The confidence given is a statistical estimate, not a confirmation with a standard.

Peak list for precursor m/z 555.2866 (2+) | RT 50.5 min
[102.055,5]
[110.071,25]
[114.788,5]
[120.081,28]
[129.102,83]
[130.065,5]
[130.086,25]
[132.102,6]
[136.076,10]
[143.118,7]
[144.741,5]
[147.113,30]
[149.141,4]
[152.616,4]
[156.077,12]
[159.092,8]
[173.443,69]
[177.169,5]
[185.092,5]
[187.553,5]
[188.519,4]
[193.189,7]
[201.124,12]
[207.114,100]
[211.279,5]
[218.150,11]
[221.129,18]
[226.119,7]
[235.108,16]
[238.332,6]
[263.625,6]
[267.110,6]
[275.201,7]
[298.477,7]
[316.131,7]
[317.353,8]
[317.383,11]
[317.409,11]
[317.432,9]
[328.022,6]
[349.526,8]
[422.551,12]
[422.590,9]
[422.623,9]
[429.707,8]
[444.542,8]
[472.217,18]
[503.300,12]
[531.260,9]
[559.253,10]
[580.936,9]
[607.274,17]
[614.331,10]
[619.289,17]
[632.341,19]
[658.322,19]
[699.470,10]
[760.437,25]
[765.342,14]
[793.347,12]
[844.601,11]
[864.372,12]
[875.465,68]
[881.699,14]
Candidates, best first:
1. SFDKEWVAK | almost certain, 99%
Mods: none
Molecular formula: C52H76N12O15
Explained intensity: 52%
Backbone bonds with an ion: 7 of 8
From protein: Cytochrome c oxidase subunit 4 isoform 1, mitochondrial (COX4I1, P13073)
Position in protein: 132-140
Observed mass: 1108.559 Da
Annotation:
207.114: a(2)
129.102: y(1)-H2O
875.465: y(7)
147.113: y(1)
120.081: imm F
130.086: y(1)-NH3
760.437: y(6)
632.341: y(5)
607.274: b(5)
235.108: b(2)
793.347: b(6)
201.124: y(2)-NH3
503.300: y(4)
218.150: y(2)
614.331: y(5)-H2O
559.253: int. DKEW
159.092: imm W
316.131: int. EW
102.055: imm E

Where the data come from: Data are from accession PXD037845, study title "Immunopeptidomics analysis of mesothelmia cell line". Sample source (organism): Homo sapiens. The peptides under study were measured in the absence of a protease digestion step. Instrument | Orbitrap Fusion.